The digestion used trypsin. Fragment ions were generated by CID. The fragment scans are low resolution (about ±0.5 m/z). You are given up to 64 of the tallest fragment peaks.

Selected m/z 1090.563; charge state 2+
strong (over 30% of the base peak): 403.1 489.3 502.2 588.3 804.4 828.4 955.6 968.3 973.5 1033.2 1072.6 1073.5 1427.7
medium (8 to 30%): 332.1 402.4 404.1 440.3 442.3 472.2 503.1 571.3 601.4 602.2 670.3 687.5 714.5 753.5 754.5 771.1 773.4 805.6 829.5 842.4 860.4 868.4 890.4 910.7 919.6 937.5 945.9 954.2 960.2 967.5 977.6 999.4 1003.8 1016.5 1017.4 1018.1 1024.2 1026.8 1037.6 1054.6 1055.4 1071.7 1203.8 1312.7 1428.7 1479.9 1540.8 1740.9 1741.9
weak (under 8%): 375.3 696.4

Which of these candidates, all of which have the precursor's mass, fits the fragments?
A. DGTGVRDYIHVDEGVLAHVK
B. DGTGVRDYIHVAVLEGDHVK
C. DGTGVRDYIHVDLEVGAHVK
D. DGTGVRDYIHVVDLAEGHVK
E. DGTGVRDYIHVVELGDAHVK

(D)
Matched ions (b and y): 9 for A, 10 for B, 9 for C, 18 for D and 11 for E.

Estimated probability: 90%
Fragment matches: {"1033.2": "y19 2+", "968.3": "b18 2+", "1427.7": "b13", "1312.7": "b12", "954.2": "y17 2+", "753.5": "y7", "1428.7": "b13 13C", "868.4": "y8", "977.6": "b9", "714.5": "b13 2+", "1203.8": "y11", "402.4": "a5", "1740.9": "b16", "771.1": "b14 2+", "1479.9": "y13", "440.3": "y4", "1540.8": "b14", "754.5": "y7 13C", "967.5": "y9", "1741.9": "b16 13C"}